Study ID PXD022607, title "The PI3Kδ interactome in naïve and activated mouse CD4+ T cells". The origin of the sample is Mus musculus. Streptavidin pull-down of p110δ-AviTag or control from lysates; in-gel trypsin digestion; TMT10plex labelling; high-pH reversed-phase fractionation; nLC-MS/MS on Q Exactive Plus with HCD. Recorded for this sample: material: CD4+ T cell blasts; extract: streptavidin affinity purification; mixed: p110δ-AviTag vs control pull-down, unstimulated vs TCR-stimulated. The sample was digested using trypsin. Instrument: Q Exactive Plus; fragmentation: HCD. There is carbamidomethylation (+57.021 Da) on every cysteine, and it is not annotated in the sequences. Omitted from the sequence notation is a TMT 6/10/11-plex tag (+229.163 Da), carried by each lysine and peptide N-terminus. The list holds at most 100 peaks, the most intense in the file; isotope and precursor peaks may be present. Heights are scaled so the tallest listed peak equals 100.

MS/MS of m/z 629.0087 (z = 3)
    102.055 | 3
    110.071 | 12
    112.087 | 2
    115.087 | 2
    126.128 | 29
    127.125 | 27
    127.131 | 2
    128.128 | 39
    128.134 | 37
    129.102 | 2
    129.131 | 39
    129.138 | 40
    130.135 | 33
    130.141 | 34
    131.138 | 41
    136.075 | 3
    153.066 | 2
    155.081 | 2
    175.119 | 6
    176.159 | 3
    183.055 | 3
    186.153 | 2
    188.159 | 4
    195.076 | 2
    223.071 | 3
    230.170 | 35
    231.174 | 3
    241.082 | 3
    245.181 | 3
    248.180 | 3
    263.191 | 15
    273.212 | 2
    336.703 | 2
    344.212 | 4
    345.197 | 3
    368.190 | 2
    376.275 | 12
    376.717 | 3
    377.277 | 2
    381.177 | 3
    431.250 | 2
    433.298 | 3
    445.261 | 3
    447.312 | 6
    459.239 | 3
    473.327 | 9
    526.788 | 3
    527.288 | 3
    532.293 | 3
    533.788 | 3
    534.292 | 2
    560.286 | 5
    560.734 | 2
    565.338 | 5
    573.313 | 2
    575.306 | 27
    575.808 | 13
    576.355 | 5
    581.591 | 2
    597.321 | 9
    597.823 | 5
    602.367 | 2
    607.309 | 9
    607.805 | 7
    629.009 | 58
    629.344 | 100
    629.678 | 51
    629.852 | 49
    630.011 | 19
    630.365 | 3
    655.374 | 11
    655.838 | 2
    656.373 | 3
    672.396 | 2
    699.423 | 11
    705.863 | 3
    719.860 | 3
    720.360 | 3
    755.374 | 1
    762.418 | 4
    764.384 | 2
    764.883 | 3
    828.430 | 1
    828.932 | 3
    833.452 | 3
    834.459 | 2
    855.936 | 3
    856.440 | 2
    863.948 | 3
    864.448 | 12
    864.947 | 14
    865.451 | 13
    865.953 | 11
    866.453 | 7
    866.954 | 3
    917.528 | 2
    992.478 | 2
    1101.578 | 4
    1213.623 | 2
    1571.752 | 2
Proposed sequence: NTARPPGEAGEEAK 99%
Mods: only the fixed ones | Elemental formula: C74[13C]8H135N21[15N]2O27 | Error: -3.4 ppm | Backbone bonds with an ion: 8 of 13 | From protein: Hdc homolog, cell cycle regulator (Heca, Q3V1N5) | Residues: 211-224 | Species: Mus musculus | Order not shown by the fragments: A3-R4, P5-E8, G10-E11
Labelled peaks: 376.275 y1, 447.312 y2, 576.355 y3, 762.418 y5, 833.452 y6, 1213.623 y10, 607.309 y10++, 344.212 b1, 445.261 b2, 672.396 b4, 336.703 b4++, 526.788 b8++, 719.860 b12++, 755.374 b13++, 655.374 b4-NH3, 376.717 b5-NH3++, 629.009 p+++, 381.177 int. PPGE, 102.055 E immonium, 112.087 R-NH3 immonium, 230.170 tag ion, 126.128 reporter, 127.125 reporter, 127.131 reporter, 128.128 reporter, 128.134 reporter, 129.131 reporter, 129.138 reporter, 130.135 reporter, 130.141 reporter, 131.138 reporter, 231.174 tag ion isotope, 377.277 y1 isotope, 527.288 b8++ isotope, 607.805 y10++ isotope, 629.344 p+++ isotope, 629.678 p+++ 2nd isotope, 630.011 p+++ 3rd isotope, 656.373 b4-NH3 isotope, 720.360 b12++ isotope, 834.459 y6 isotope